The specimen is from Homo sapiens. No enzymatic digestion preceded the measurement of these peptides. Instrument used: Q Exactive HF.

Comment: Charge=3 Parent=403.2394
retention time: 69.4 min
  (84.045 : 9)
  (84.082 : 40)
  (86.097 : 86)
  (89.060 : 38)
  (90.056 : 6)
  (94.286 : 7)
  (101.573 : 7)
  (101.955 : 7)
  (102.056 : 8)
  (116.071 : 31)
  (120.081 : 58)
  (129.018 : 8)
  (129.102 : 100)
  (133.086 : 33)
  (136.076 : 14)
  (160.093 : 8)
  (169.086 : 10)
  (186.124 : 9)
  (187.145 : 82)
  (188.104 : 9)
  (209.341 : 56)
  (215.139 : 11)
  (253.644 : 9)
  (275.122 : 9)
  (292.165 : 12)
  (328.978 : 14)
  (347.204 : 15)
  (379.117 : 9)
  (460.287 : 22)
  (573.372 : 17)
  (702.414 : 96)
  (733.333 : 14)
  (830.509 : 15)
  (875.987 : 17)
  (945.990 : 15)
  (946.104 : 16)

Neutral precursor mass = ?
Applying (m/z − 1.00728) × 3 yields 1206.696 Da.

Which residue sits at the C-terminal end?
Alanine [A].

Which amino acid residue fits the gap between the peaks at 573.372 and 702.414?
Observed 129.042, residue mass 129.043, matched to glutamate (E).

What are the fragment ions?
84.045 -> imm. E-H2O, 84.082 -> imm. K-NH3, 86.097 -> imm. L/I, 90.056 -> y1, 102.056 -> imm. E, 136.076 -> imm. Y, 187.145 -> a2, 215.139 -> b2, 347.204 -> y3, 460.287 -> y4, 573.372 -> y5, 702.414 -> y6, 830.509 -> y7

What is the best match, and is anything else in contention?
TLYKEILTRA [almost certain, 99%]

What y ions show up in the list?
y1, y3, y4, y5, y6 and y7.